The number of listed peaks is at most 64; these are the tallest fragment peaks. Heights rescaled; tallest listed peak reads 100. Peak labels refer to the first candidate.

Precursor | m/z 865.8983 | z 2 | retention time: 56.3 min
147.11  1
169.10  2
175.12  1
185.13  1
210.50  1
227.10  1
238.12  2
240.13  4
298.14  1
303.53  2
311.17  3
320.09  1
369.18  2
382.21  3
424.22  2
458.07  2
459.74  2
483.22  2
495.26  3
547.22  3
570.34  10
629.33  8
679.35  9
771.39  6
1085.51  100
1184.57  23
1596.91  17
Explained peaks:
175.12,y1
1085.51,y8
1184.57,y9
320.09,b3
547.22,b5
483.22,b5-64
Peptide call: DGM[+15.9949]NLVPYEYVVC[+57.0215]R [90%]
Modified residues: oxidation on M3 and carbamidomethylation on C13
Error: +1.0 ppm
Intensity explained: 61%
Backbone bonds with an ion: 4 of 13
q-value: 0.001
Precursor neutral mass: 1729.782 Da
Order taken from the database: D1-M3, N4-L5, P7-C13

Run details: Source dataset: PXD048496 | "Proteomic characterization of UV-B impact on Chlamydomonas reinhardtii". Sample species: Chlamydomonas reinhardtii. Sample details: material: cells, membrane-enriched pellet; treatment: control (UV-B blocked); time: 16 h; medium: High Salt Medium. The proteins underwent trypsin digestion. The instrument in this experiment was Q Exactive HF.